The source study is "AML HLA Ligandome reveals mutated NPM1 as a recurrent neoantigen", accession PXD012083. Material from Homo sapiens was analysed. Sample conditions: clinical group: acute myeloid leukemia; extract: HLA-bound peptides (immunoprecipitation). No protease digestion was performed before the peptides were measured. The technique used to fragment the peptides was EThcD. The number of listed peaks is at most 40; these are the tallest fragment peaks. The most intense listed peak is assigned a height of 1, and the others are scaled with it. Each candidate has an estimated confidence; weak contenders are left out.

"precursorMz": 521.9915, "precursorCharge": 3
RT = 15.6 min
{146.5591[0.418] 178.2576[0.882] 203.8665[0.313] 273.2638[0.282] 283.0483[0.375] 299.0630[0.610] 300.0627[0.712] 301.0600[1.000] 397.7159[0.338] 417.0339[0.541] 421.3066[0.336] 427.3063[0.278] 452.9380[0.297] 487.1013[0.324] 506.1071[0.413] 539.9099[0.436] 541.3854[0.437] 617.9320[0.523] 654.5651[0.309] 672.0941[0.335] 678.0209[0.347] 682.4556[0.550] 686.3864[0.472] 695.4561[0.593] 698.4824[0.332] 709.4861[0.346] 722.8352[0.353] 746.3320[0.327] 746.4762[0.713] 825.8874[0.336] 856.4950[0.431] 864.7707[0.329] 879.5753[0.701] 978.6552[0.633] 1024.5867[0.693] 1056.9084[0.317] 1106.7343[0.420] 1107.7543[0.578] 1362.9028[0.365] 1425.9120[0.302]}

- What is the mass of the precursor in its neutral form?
  Result 1562.953 Da; calc: (m/z − 1.00728) × 3.

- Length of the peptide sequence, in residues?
  It contains 15 residues.

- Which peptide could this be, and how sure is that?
  1) KKVAPAPAVVKKQEA 99%

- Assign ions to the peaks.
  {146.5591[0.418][?] 178.2576[0.882][?] 203.8665[0.313][?] 273.2638[0.282][?] 283.0483[0.375][?] 299.0630[0.610][?] 300.0627[0.712][?] 301.0600[1.000][?] 397.7159[0.338][?] 417.0339[0.541][?] 421.3066[0.336][?] 427.3063[0.278][b4] 452.9380[0.297][?] 487.1013[0.324][?] 506.1071[0.413][?] 539.9099[0.436][?] 541.3854[0.437][c5] 617.9320[0.523][c12²⁺] 654.5651[0.309][?] 672.0941[0.335][?] 678.0209[0.347][?] 682.4556[0.550][?] 686.3864[0.472][z6] 695.4561[0.593][?] 698.4824[0.332][?] 709.4861[0.346][c7] 722.8352[0.353][?] 746.3320[0.327][?] 746.4762[0.713][c14²⁺] 825.8874[0.336][?] 856.4950[0.431][z8] 864.7707[0.329][?] 879.5753[0.701][c9] 978.6552[0.633][c10] 1024.5867[0.693][z10] 1056.9084[0.317][?] 1106.7343[0.420][c11] 1107.7543[0.578][?] 1362.9028[0.365][c13] 1425.9120[0.302][?]}

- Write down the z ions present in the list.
  z6, z8 and z10.

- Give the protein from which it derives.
  Large ribosomal subunit protein eL8 (RPL7A, P62424), residues 10 to 24.